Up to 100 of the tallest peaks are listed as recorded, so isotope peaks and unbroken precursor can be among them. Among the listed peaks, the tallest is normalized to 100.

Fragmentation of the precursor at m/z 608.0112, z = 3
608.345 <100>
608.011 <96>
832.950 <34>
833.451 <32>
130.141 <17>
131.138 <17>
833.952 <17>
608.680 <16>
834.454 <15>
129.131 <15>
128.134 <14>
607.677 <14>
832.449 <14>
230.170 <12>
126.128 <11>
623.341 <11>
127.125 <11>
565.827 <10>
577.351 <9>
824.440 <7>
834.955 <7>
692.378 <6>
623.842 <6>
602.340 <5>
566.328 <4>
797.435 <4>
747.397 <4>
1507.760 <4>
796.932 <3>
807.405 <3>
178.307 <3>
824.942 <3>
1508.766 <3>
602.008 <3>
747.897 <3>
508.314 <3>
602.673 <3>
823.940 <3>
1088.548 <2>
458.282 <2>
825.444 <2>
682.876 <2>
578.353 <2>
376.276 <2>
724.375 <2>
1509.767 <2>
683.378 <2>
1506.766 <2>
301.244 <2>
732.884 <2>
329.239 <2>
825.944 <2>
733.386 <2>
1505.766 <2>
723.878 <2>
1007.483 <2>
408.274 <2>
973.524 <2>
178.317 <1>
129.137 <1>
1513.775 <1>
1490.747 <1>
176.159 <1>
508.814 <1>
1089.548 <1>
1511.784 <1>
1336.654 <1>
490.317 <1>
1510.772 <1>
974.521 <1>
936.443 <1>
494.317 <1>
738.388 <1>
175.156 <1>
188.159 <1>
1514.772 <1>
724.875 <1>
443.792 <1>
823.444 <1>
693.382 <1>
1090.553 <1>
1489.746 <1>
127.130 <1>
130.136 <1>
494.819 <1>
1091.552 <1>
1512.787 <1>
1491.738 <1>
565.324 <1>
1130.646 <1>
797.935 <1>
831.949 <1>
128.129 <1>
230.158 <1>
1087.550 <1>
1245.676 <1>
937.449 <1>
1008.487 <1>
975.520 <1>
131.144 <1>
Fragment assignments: y1+ at 376.28 | y2+ at 490.32 | y3+ at 577.35 | y4+ at 692.38 | y5+ at 807.41 | y6+ at 936.44 | y7+ at 1007.48 | y8++ at 682.88 | y9++ at 747.40 | b1+ at 329.24 | b2+ at 458.28 | b3++ at 408.27 | b4++ at 443.79 | b5++ at 508.31 | b6+ at 1130.65 | b6++ at 565.83 | b7+ at 1245.68 | b7++ at 623.34 | b9++ at 723.88 | y9-H2O++ at 738.39 | a1+ at 301.24 | precursor-H2O+++ at 602.01 | precursor-NH3+++ at 602.34 | precursor+++ at 608.01 | intact tag at 230.17 | tag reporter at 126.13 | tag reporter at 127.13 | tag reporter at 127.13 | tag reporter at 128.13 | tag reporter at 128.13 | tag reporter at 129.13 | tag reporter at 129.14 | tag reporter at 130.14 | tag reporter at 130.14 | tag reporter at 131.14 | tag reporter at 131.14 | b5++ M+1 at 508.81 | b6++ M+1 at 566.33 | y3+ M+1 at 578.35 | precursor-NH3+++ M+1 at 602.67 | precursor+++ M+1 at 608.35 | precursor+++ M+2 at 608.68 | b7++ M+1 at 623.84 | y8++ M+1 at 683.38 | y4+ M+1 at 693.38 | b9++ M+1 at 724.38 | b9++ M+2 at 724.88 | y9++ M+1 at 747.90 | y6+ M+1 at 937.45 | y7+ M+1 at 1008.49
Best hit: [+229.1629]-VEK[+229.1629]AEDDSNK[+229.1629] (confidence 99%)
Formula: C69[13C]12H135N16[15N]3O27; Explained intensity: 67%; Backbone bonds with an ion: 9 of 9; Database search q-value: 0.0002; Order not shown by the fragments: none

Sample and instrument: Source species: Arabidopsis thaliana. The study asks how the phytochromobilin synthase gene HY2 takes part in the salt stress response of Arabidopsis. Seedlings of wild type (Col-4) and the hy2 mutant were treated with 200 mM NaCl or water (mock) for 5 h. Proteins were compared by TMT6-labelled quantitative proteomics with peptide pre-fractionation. Experimental condition: strain: Col-4; material: seedlings; genotype: wild type; medium: half-strength Murashige and Skoog, 1% sucrose, agar; fraction: 5. Protein digestion was performed with trypsin. Instrument: Orbitrap Fusion Lumos; fragmentation: HCD.